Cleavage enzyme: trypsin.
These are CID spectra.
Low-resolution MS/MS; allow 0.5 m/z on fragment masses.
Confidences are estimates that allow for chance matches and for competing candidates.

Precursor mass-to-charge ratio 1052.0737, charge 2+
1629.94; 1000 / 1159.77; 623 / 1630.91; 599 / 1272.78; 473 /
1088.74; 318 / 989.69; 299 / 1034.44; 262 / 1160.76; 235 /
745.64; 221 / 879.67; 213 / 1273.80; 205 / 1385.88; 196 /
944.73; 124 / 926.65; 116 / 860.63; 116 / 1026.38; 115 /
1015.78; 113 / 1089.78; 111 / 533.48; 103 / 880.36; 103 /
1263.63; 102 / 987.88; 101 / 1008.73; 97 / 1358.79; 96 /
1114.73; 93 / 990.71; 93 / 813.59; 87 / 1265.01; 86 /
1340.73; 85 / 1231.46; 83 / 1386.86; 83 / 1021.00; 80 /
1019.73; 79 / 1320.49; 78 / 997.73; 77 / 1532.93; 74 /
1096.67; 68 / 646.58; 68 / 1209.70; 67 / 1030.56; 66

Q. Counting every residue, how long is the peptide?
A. Its length is 19 residues.

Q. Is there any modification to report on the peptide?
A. None to report.

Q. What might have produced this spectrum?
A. ETDKPFLLAVEDVLSITGR
P(correct): 0.99

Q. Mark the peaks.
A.
533.48,y5
646.58,y6
745.64,y7
813.59,b7-H2O
860.63,y8
879.67,y16 2+
926.65,b8-H2O
944.73,b8
987.88,y18 2+
989.69,y9
990.71,y9 isotope
997.73,b9-H2O
1015.78,b9
1088.74,y10
1089.78,y10 isotope
1096.67,b10-H2O
1114.73,b10
1159.77,y11
1160.76,y11 isotope
1272.78,y12
1273.80,y12 isotope
1340.73,b12-H2O
1358.79,b12
1385.88,y13
1386.86,y13 isotope
1532.93,y14
1629.94,y15
1630.91,y15 isotope

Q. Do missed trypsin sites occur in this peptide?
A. None were missed.

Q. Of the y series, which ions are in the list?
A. y5, y6, y7, y8, y9, y10, y11, y12, y13, y14, y15, y16 and y18.

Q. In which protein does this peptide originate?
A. Elongation factor Tu, chloroplastic (tufA, P17746), residues 216 to 234.

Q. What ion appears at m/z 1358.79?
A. The annotation at m/z 1358.79 is b12, which stands for the first 12 residues (ETDKPFLLAVED), charge 1+.